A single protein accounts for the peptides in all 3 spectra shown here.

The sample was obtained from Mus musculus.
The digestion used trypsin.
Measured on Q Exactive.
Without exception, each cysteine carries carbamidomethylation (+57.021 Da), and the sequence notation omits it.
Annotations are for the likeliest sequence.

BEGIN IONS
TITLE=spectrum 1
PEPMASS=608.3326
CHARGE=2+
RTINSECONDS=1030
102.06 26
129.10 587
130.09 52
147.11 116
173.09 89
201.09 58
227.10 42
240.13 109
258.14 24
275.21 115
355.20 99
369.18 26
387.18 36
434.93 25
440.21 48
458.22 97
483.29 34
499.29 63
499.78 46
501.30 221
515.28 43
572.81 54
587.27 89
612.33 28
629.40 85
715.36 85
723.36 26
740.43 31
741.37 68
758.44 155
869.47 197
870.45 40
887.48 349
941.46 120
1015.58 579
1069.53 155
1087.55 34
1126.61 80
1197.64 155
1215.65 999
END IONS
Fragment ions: 102.06 E immonium | 129.10 y1-H2O+ | 130.09 y1-NH3+ | 147.11 y1+ | 173.09 a2+ | 201.09 b2+ | 227.10 int(PE) | 240.13 int(EK-H2O) | 258.14 int(EK) | 275.21 y2+ | 355.20 int(EKP) | 369.18 int(EKE-H2O) | 387.18 int(EKE) | 440.21 b4-H2O+ | 458.22 b4+ | 483.29 y4-H2O+ | 499.29 y8-H2O++ | 499.78 y8-NH3++ | 501.30 y4+ | 515.28 int(KEEK) | 572.81 y9++ | 587.27 b5+ | 629.40 y5+ | 715.36 b6+ | 740.43 y6-H2O+ | 758.44 y6+ | 869.47 y7-H2O+ | 870.45 y7-NH3+ | 887.48 y7+ | 941.46 b8+ | 1015.58 y8+ | 1126.61 y9-H2O+ | 1215.65 p+
Putative peptide: AEKEEKPEKK - 0.99

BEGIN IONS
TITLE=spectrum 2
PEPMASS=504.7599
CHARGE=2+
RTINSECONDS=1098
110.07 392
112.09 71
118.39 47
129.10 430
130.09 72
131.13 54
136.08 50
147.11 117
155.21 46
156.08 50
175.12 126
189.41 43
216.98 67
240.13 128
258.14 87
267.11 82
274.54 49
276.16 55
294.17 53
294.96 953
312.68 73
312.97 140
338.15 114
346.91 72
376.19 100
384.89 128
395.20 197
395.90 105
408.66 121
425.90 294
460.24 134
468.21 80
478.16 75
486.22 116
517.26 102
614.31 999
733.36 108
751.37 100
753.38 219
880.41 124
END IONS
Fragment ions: 110.07 H immonium | 129.10 y1-H2O+ | 130.09 y1-NH3+ | 147.11 y1+ | 240.13 b2-H2O+ | 258.14 b2+ | 267.11 int(EH) | 276.16 y2+ | 376.19 y7++ | 395.20 b3+ | 460.24 y4+ | 468.21 int(PGPSE) | 517.26 y5+ | 614.31 y6+ | 733.36 b7+ | 751.37 y7+ | 880.41 y8+
Putative peptide: KEHPGPSEK - 0.99

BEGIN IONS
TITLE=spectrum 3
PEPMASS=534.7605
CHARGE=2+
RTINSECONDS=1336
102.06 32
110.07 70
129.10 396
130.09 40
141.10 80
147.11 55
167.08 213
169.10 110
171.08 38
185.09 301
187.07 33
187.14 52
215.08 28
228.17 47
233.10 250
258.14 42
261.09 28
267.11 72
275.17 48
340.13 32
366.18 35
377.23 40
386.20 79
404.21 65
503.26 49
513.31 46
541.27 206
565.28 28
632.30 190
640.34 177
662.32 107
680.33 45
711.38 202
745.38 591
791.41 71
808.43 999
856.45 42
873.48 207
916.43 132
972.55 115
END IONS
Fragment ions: 102.06 a1+ | 110.07 H immonium | 129.10 y1-H2O+ | 130.09 y1-NH3+ | 141.10 int(PA-CO) | 147.11 y1+ | 169.10 int(PA) | 233.10 a2+ | 258.14 y2-NH3+ | 261.09 b2+ | 267.11 int(HE) | 275.17 y2+ | 340.13 b3-H2O+ | 366.18 int(VHE) | 386.20 y3-H2O+ | 404.21 y3+ | 541.27 y4+ | 640.34 y5+ | 662.32 int(PAVHEQ) | 711.38 y6+ | 791.41 y7-NH3+ | 808.43 y7+
Putative peptide: EMPAVHEQK - 0.99

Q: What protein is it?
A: Triadin (Trdn, E9Q9K5).

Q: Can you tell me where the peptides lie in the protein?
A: AEKEEKPEKK (149-158), EMPAVHEQK (254-262), KEHPGPSEK (406-414).

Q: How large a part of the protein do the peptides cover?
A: They account for 28 of the protein's 693 residues (4%).